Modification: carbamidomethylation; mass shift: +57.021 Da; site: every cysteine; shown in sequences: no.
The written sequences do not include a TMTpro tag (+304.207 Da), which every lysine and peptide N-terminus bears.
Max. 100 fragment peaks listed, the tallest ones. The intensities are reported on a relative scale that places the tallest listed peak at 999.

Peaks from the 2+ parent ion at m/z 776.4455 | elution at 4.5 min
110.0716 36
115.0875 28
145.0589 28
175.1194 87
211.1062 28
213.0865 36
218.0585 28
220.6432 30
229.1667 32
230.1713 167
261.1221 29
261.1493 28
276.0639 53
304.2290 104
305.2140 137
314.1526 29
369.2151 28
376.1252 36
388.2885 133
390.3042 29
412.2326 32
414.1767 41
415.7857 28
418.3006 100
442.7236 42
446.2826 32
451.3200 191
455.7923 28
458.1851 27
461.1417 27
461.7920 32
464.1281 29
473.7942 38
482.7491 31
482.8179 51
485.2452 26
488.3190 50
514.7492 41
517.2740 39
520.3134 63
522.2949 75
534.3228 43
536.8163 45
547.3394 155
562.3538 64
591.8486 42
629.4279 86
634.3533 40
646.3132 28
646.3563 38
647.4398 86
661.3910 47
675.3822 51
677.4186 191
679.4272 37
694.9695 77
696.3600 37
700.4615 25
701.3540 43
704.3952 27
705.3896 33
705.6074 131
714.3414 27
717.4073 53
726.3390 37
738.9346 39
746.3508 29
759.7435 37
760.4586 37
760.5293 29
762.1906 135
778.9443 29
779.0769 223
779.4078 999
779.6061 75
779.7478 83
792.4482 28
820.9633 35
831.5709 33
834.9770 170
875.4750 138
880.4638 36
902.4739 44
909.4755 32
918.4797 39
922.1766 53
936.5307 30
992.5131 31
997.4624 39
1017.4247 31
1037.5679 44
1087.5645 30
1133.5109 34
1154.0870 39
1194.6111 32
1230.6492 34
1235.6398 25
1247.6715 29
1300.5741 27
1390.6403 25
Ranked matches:
#1 IENVDPEK - 98%
Mods: only the fixed ones
Chemical formula: C56[13C]14H116N12[15N]4O22
Monoisotopic mass: 1550.8801 Da
Error: -2.4 ppm
Backbone bonds with an ion: 6 of 7
Order not fixed by the main ion series: P6-E7
Ions assigned: y1 at 451.3200; y3 at 677.4186; y4 at 792.4482; b1 at 418.3006; b2 at 547.3394; b3 at 661.3910; b4 at 760.4586; b5 at 875.4750; y2-H2O at 562.3538; a1 at 390.3042; intact tag at 305.2140

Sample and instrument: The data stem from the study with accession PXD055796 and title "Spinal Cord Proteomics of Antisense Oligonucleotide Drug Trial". Sample source (organism): Homo sapiens. Conditions of this sample: run type: fraction series; material: spinal cord tissue; extract: high-pH reversed-phase peptide fraction; fraction: 58. Peptides were produced with trypsin as the protease. Fragmentation by HCD; spectra measured on Orbitrap Astral.